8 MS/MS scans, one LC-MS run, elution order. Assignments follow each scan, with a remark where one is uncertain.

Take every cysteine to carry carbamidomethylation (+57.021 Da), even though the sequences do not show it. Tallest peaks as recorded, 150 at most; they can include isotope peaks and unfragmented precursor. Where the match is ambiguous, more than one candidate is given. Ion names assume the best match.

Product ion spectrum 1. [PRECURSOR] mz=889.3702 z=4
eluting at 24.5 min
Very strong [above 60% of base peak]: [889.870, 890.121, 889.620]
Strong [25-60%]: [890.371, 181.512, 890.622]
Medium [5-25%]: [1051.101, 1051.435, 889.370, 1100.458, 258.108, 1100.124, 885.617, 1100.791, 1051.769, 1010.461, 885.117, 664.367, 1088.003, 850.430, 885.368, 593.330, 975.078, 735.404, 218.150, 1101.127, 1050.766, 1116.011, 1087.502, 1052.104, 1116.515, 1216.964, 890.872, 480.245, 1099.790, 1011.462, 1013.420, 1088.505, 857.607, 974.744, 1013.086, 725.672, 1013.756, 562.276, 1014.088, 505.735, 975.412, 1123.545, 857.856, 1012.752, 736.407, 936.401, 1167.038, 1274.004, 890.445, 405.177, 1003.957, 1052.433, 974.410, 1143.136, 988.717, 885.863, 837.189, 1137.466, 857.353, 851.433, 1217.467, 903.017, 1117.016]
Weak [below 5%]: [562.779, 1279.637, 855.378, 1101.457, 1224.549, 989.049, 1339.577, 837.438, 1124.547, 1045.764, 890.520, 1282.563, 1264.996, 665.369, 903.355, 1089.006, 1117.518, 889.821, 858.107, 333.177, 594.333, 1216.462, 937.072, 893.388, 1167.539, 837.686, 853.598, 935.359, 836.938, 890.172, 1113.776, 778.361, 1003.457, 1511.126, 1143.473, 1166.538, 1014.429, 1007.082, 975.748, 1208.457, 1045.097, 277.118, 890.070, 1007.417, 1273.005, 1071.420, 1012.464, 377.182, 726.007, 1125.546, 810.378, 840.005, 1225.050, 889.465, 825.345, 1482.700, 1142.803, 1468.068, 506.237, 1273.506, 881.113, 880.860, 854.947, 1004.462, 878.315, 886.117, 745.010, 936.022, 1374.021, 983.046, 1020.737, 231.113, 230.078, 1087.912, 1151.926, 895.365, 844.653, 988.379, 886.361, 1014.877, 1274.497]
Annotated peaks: 218.150 y2, 333.177 y3, 480.245 y4, 593.330 y5, 664.367 y6, 735.404 y7, 850.430 y8, 1010.461 y9, 505.735 y9++, 1123.545 y10, 562.276 y10++, 1279.637 y12, 1003.457 y18++, 1087.502 y20++, 1116.011 y21++, 1166.538 y22++, 974.410 y27+++, 1012.752 y28+++, 1050.766 y29+++, 1099.790 y30+++, 1142.803 y31+++, 857.353 y31++++, 258.108 b3, 405.177 b4, 878.315 b8, 1216.462 b23++, 1273.005 b24++, 377.182 a4, 885.117 prec-NH3++++, 889.370 prec++++, 506.237 y9++ M+1, 562.779 y10++ M+1, 594.333 y5 M+1, 665.369 y6 M+1, 736.407 y7 M+1, 851.433 y8 M+1, 857.607 y31++++ M+1, 857.856 y31++++ M+2, 858.107 y31++++ M+3, 885.368 prec-NH3++++ M+1, 885.617 prec-NH3++++ M+2, 885.863 prec-NH3++++ M+3, 889.620 prec++++ M+1, 889.870 prec++++ M+2, 890.121 prec++++ M+3, 974.744 y27+++ M+1, 975.078 y27+++ M+2, 975.412 y27+++ M+3, 1003.957 y18++ M+1, 1004.462 y18++ M+2, 1011.462 y9 M+1, 1012.464 y9 M+2, 1013.086 y28+++ M+1, 1013.420 y28+++ M+2, 1013.756 y28+++ M+3, 1051.101 y29+++ M+1, 1051.435 y29+++ M+2, 1051.769 y29+++ M+3, 1088.003 y20++ M+1, 1088.505 y20++ M+2, 1089.006 y20++ M+3, 1100.124 y30+++ M+1, 1100.458 y30+++ M+2, 1100.791 y30+++ M+3, 1116.515 y21++ M+1, 1117.016 y21++ M+2, 1117.518 y21++ M+3, 1124.547 y10 M+1, 1125.546 y10 M+2, 1143.136 y31+++ M+1, 1143.473 y31+++ M+2, 1167.038 y22++ M+1, 1167.539 y22++ M+2, 1216.964 b23++ M+1, 1217.467 b23++ M+2, 1273.506 b24++ M+1, 1274.004 b24++ M+2, 1274.497 b24++ M+3
Best candidate: GAEFNDDEDDDTGPASYHHSDGVLCDAALFDAK (firm)
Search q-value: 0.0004 | Source protein: Galactose oxidase (CHLRE_16g685500v5, A0A2K3CUS2)

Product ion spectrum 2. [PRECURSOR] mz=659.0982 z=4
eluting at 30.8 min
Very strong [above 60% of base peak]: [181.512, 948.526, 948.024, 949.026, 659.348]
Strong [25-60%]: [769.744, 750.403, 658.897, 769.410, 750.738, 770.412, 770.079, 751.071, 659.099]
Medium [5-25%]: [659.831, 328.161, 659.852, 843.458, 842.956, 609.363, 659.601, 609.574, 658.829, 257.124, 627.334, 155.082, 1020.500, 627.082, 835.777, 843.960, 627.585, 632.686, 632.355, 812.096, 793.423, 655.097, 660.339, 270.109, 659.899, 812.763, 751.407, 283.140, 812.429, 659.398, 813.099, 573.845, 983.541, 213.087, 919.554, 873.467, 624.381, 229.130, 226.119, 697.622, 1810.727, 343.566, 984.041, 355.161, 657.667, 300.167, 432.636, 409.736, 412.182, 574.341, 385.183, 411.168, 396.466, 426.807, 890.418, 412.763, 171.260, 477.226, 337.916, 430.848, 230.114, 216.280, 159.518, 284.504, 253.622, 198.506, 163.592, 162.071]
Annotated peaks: 842.956 y15++, 948.024 y17++, 632.355 y17+++, 983.541 y18++, 750.403 y21+++, 769.410 y22+++, 812.096 y24+++, 835.777 y25+++, 627.082 y25++++, 257.124 b4, 328.161 b5, 385.183 b6, 229.130 a4, 300.167 a5, 659.099 prec++++, 226.119 AGP internal, 270.109 GPD internal, 283.140 GAGP internal, 355.161 PDAA internal, 627.334 y25++++ M+1, 627.585 y25++++ M+2, 632.686 y17+++ M+1, 659.348 prec++++ M+1, 659.601 prec++++ M+2, 659.852 prec++++ M+3, 750.738 y21+++ M+1, 751.071 y21+++ M+2, 751.407 y21+++ M+3, 769.744 y22+++ M+1, 770.079 y22+++ M+2, 770.412 y22+++ M+3, 812.429 y24+++ M+1, 812.763 y24+++ M+2, 813.099 y24+++ M+3, 843.458 y15++ M+1, 843.960 y15++ M+2, 948.526 y17++ M+1, 949.026 y17++ M+2, 984.041 y18++ M+1
Best candidate: GAAGAGPDAAPLPARVDNLAEELKAMK (good)
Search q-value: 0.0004 | Source protein: Uncharacterized protein (CHLRE_09g395769v5, A0A2K3DEL0)

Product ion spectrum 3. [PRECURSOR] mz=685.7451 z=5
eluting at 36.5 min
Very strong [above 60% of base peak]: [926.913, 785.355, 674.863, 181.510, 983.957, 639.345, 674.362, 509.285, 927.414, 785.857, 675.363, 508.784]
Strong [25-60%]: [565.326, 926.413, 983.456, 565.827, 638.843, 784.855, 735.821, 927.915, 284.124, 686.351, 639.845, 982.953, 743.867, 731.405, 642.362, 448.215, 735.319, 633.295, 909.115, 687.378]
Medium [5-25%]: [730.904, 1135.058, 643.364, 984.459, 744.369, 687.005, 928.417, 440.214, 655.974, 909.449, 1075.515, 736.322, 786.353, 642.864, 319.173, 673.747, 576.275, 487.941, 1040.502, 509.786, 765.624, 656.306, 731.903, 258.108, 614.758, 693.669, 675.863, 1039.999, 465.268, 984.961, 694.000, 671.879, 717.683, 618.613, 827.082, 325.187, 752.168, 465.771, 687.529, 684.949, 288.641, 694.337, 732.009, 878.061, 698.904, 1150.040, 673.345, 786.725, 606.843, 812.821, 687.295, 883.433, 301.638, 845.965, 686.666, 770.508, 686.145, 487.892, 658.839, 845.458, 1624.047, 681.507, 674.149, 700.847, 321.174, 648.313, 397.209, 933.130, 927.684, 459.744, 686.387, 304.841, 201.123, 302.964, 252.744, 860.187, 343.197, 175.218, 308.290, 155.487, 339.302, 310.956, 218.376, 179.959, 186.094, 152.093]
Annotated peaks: 465.268 y9++, 508.784 y10++, 565.326 y11++, 638.843 y12++, 674.362 y13++, 730.904 y14++, 735.319 b12++, 784.855 b13++, 926.413 b16++, 982.953 b17++, 606.843 y12-CH4SO++, 642.362 y13-CH4SO++, 698.904 y14-CH4SO++, 284.124 PAD internal, 343.197 AASL internal, 397.209 EVPA internal, 465.771 y9++ M+1, 509.285 y10++ M+1, 509.786 y10++ M+2, 565.827 y11++ M+1, 642.864 y13-CH4SO++ M+1, 643.364 y13-CH4SO++ M+2, 674.863 y13++ M+1, 675.363 y13++ M+2, 675.863 y13++ M+3, 731.405 y14++ M+1, 731.903 y14++ M+2, 735.821 b12++ M+1, 736.322 b12++ M+2, 926.913 b16++ M+1, 927.414 b16++ M+2, 927.915 b16++ M+3, 983.456 b17++ M+1, 983.957 b17++ M+2, 984.459 b17++ M+3
Best candidate: AMREEQESHELEVPADLLAM[Oxidation]LSAGQAASLRR (good)
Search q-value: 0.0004 | Source protein: Uncharacterized protein (CHLRE_06g275950v5, A0A2K3DNN1)
Apparently also in the isolation window: EGAISPLDFAAATAVATGFHRPQSSGGAGAGGAESGR, 5+, precursor 686.54. Ions: 258.108 b3, 319.173 y3, 448.215 y4, 576.275 y6, 633.295 y7

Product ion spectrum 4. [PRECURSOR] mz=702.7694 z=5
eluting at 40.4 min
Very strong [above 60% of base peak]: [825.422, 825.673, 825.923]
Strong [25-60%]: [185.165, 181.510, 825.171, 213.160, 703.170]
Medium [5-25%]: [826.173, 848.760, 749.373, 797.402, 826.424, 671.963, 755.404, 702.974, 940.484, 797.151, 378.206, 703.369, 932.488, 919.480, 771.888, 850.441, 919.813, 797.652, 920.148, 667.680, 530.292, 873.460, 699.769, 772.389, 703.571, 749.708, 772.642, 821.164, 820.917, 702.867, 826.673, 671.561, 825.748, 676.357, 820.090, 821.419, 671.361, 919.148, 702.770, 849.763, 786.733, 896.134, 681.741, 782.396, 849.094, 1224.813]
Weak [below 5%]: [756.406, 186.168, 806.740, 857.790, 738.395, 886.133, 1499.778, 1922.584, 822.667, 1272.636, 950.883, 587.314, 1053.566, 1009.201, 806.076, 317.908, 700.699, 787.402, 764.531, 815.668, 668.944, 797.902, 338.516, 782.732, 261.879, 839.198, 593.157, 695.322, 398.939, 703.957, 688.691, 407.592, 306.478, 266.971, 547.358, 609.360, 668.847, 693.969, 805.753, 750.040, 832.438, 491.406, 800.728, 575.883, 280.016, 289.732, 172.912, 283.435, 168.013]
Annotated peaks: 530.292 y6, 587.314 y7, 755.404 y9, 378.206 y9++, 940.484 y12, 1053.566 y13, 213.160 b2, 919.148 b25+++, 185.165 a2, 702.770 prec^5, 186.168 a2 M+1, 702.974 prec^5 M+1, 703.170 prec^5 M+2, 703.369 prec^5 M+3, 756.406 y9 M+1, 919.480 b25+++ M+1, 919.813 b25+++ M+2, 920.148 b25+++ M+3
Best candidate: LVITPLTDRCYRTLMGAIHMNLGGAPAGPAGTGK (tentative)

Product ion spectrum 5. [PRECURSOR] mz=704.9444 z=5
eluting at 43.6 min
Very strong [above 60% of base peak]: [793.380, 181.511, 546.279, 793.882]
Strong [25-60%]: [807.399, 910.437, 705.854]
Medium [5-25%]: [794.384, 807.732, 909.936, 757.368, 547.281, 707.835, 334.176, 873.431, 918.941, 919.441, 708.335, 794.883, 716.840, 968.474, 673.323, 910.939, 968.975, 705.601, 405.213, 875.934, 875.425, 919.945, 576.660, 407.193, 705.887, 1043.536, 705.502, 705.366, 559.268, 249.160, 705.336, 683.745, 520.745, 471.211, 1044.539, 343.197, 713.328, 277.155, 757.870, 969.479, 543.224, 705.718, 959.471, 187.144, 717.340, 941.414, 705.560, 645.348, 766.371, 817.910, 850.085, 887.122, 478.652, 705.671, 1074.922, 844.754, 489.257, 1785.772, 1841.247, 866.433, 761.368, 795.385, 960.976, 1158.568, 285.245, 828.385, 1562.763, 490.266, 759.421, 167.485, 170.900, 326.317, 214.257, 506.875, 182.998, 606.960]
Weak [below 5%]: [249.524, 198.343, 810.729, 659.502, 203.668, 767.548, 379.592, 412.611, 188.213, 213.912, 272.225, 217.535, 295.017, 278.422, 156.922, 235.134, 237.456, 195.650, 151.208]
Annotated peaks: 489.257 y4, 546.279 y5, 645.348 y6, 873.431 y8, 1043.536 y10, 1158.568 y11, 793.380 y15++, 277.155 b2, 334.176 b3, 405.213 b4, 761.368 b15++, 817.910 b16++, 875.425 b17++, 918.941 b18++, 968.474 b19++, 707.835 y13-NH3++, 909.936 b18-H2O++, 959.471 b19-H2O++, 249.160 a2, 407.193 PPPD internal, 543.224 PGCLD internal, 547.281 y5 M+1, 708.335 y13-NH3++ M+1, 793.882 y15++ M+1, 794.384 y15++ M+2, 794.883 y15++ M+3, 875.934 b17++ M+1, 910.437 b18-H2O++ M+1, 910.939 b18-H2O++ M+2, 919.441 b18++ M+1, 919.945 b18++ M+2, 968.975 b19++ M+1, 969.479 b19++ M+2, 1044.539 y10 M+1
Best candidate: YLGAPPPDPVRGDADLDSVPGCLDAVNNVGGWAR (good)
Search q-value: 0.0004

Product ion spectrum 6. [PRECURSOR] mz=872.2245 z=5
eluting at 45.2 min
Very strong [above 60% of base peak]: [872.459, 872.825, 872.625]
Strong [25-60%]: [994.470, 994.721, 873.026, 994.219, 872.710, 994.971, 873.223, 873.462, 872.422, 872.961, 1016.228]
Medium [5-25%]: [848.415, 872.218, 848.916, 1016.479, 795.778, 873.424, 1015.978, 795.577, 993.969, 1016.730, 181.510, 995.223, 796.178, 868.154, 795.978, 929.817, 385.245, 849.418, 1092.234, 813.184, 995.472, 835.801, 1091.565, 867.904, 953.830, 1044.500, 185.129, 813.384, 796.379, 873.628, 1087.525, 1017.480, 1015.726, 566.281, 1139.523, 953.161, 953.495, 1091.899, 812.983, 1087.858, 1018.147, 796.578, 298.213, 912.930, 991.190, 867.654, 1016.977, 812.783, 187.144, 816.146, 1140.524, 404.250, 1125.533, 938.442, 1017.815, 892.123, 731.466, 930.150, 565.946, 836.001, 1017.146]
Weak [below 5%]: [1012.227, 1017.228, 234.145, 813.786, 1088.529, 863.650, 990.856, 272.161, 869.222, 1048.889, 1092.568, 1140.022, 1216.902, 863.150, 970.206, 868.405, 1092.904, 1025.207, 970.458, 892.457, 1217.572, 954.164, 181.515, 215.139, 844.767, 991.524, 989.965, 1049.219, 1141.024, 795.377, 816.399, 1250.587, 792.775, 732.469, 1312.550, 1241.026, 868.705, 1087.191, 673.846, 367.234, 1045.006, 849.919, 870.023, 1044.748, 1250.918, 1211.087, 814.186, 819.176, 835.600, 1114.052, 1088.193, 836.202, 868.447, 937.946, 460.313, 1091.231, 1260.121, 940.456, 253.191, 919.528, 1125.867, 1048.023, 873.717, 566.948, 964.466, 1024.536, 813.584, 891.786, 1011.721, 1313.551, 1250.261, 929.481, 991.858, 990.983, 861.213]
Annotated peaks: 404.250 y4, 673.846 y11++, 848.415 y14++, 565.946 y14+++, 990.983 y17++, 1017.146 y26+++, 1087.191 y28+++, 812.783 y37^5, 185.129 b2, 298.213 b3, 385.245 b4, 367.234 b4-H2O, 989.965 b20-NH3++, 566.281 y14+++ M+1, 812.983 y37^5 M+1, 813.184 y37^5 M+2, 813.384 y37^5 M+3, 848.916 y14++ M+1, 849.418 y14++ M+2, 849.919 y14++ M+3, 1017.480 y26+++ M+1, 1017.815 y26+++ M+2, 1018.147 y26+++ M+3, 1087.525 y28+++ M+1, 1087.858 y28+++ M+2, 1088.193 y28+++ M+3
Best candidate: LAISPGATGSENPLCAYHVGHMLGLDPHDDRWWLADGTVK (good)
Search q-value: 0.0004 | Source protein: F5/8 type C domain-containing protein (CHLRE_17g700700v5, A0A2K3CNX6)

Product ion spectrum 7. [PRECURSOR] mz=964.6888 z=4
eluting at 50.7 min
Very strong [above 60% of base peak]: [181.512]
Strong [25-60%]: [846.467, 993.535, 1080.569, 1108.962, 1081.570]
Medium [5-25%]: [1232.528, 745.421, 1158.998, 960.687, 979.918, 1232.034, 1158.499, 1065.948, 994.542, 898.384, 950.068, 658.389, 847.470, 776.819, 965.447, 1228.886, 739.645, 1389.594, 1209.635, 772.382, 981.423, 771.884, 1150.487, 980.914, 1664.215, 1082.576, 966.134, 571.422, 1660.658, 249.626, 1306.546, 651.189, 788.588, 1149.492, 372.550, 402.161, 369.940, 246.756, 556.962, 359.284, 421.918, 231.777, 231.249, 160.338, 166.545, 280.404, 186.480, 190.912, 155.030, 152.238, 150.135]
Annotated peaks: 658.389 y6, 745.421 y7, 846.467 y8, 993.535 y9, 1080.569 y10, 776.819 b12++, 1149.492 b19-NH3++, 847.470 y8 M+1, 994.542 y9 M+1, 1081.570 y10 M+1, 1082.576 y10 M+2
Best candidate: WCLEHEVHCVSDEIYGNSVFGEGASFTSAEVIAR (tentative)

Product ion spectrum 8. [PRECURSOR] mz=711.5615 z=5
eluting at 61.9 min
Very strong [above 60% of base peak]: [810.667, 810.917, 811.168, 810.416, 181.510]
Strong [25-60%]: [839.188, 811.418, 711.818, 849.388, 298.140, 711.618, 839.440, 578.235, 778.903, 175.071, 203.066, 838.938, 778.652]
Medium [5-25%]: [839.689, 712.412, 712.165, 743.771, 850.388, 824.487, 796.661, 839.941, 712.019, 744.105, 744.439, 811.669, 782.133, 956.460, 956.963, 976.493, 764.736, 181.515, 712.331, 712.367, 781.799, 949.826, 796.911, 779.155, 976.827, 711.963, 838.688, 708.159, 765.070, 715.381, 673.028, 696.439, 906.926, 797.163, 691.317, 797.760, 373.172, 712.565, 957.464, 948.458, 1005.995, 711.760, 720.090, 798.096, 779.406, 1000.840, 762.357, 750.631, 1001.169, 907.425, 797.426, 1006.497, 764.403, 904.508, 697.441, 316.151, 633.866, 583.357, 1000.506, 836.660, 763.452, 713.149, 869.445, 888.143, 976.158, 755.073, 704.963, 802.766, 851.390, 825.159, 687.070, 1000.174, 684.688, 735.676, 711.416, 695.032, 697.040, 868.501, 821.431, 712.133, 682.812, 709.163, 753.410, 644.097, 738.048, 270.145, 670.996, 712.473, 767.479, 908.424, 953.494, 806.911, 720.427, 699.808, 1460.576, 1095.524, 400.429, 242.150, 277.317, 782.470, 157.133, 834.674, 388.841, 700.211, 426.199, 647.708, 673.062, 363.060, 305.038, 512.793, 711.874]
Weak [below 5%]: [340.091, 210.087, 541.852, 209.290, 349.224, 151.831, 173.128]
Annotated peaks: 578.235 y4, 691.317 y5, 762.357 y6, 849.388 y7, 948.458 y8, 1095.524 y9, 906.926 y15++, 956.460 y16++, 1005.995 y17++, 670.996 y17+++, 976.158 y27+++, 203.066 b2, 316.151 b3, 373.172 b4, 869.445 b26+++, 298.140 b3-H2O, 426.199 b5-H2O, 175.071 a2, 708.159 prec-NH3^5, 242.150 LGA internal, 850.388 y7 M+1, 851.390 y7 M+2, 907.425 y15++ M+1, 956.963 y16++ M+1, 957.464 y16++ M+2, 976.493 y27+++ M+1, 976.827 y27+++ M+2, 1006.497 y17++ M+1
Best candidate: DSLGALAGAIKDFGGGIVVISHHNEFVSALCNER (good)
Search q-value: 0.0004 | Source protein: Elongation factor 3 (CHLRE_04g222700v5, A8ISZ1)

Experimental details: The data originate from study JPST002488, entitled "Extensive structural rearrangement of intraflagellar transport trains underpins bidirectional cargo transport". Sample: Chlamydomonas reinhardtii. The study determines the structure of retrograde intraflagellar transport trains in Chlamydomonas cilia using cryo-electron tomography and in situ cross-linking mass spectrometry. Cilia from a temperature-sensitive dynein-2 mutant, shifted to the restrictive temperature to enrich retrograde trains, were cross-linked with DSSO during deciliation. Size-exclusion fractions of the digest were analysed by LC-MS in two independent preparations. Sample conditions: strain: CC-4422 (dhc1b-3, mt+); genotype: dhc1b-3 temperature-sensitive dynein-2 heavy chain mutant; material: cilia; treatment: 34 °C for 10 hours, in situ DSSO cross-linking; medium: Tris-acetate-phosphate (TAP); extract: DSSO cross-linked peptides, size exclusion chromatography fraction; fraction: SEC A4. The proteins had been digested by trypsin. The instrument used was Orbitrap Eclipse.